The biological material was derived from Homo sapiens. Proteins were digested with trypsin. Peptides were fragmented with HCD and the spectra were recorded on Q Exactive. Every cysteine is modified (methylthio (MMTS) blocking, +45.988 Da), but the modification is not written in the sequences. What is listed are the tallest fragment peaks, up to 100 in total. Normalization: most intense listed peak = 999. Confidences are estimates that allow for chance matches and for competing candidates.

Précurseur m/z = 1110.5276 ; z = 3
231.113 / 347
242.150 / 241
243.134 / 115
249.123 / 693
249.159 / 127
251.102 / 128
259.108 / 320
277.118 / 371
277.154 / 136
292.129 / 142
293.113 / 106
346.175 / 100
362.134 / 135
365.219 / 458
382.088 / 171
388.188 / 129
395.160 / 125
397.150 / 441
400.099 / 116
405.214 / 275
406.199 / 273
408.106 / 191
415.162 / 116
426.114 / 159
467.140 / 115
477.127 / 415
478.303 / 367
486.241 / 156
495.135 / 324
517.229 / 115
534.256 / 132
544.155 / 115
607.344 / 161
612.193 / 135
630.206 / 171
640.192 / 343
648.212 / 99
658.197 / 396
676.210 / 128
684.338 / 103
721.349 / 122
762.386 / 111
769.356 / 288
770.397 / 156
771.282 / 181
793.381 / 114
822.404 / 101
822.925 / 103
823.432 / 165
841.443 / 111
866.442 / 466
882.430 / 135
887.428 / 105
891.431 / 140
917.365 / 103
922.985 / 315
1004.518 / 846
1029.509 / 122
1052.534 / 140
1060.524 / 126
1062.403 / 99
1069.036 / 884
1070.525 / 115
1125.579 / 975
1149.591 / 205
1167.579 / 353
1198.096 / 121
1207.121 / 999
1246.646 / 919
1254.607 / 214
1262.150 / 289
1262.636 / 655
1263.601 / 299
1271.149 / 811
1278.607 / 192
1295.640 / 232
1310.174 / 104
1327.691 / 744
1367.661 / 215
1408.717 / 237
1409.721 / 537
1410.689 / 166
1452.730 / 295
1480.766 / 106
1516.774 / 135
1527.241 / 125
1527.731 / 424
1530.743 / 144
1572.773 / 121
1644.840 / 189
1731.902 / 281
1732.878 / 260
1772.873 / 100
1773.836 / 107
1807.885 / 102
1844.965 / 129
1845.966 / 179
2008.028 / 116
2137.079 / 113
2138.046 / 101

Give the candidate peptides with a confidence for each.
EFCSYLQYLEYLSQNRPPPNAYELFAK
Reliability: confident, 99%

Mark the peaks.
1207.121 y20²⁺
1125.579 y19²⁺
1246.646 y11
1069.036 y18²⁺
1004.518 y17²⁺
1271.149 y21²⁺
1327.691 y22²⁺
249.123 a2
1262.636 y21-NH3²⁺
866.442 y15²⁺
365.219 y3
1527.731 y25²⁺+i
658.197 b5-H2O
277.118 b2
478.303 y4
495.135 b4-H2O
259.108 b2-H2O
922.985 y16²⁺
1452.730 y24²⁺
1262.150 y21-H2O²⁺
405.214 YLQ internal
406.199 YLE internal
242.150 LQ internal
1149.591 y10
408.106 b3-H2O
1644.840 y14
771.282 b6-H2O
1845.966 y16+i
382.088 CSY-H2O internal
823.432 y7-H2O
607.344 y5
426.114 b3
486.241 SQNR internal
292.129 QY internal
1052.534 y9
277.154 YL internal
1516.774 y13
534.256 QYLE internal
388.188 YLE-H2O internal
1844.965 y16
676.210 b5
251.102 SY internal
249.159 YL-CO internal
1060.524 y18-NH3²⁺
1527.241 y25²⁺
1198.096 y20-H2O²⁺
2008.028 y17
400.099 CSY internal
243.134 LE internal
2137.079 y18
841.443 y7
293.113 EY internal
822.925 y14²⁺
1062.403 b8-H2O
648.212 a5